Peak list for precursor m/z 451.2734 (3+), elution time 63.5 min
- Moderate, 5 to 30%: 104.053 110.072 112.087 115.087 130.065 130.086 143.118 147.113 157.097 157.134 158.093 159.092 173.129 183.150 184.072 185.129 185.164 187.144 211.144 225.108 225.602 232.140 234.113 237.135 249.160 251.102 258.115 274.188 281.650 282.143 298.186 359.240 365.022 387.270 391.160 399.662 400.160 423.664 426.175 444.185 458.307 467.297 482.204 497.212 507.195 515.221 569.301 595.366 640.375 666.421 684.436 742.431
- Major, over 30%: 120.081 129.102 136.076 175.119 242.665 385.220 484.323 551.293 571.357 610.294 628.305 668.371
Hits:
#1 RIDPSVLSPLVR (0.99)
Mods: none | Intensity explained: 35% | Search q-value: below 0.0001 | Neutral mass: 1350.798 Da | Order taken from the database: R1-D3, P4-S5
Peak identities: imm(R-NH3) 112.087, y_1-NH3 158.093, y_1 175.119, y_4 2+ 242.665, y_2 274.188, b_3 385.220, y_3 387.270, y_4-NH3 467.297, y_4 484.323, b_5-H2O 551.293, b_5 569.301, y_5 571.357, a_6 640.375, y_6-H2O 666.421, b_6 668.371, y_6 684.436

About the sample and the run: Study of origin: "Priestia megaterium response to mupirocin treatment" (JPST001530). Taxon: Priestia megaterium NBRC 15308 = ATCC 14581. Conditions of this sample: strain: NBRC 15308 (ATCC 14581). Proteins were digested with trypsin. Instrument: Q Exactive.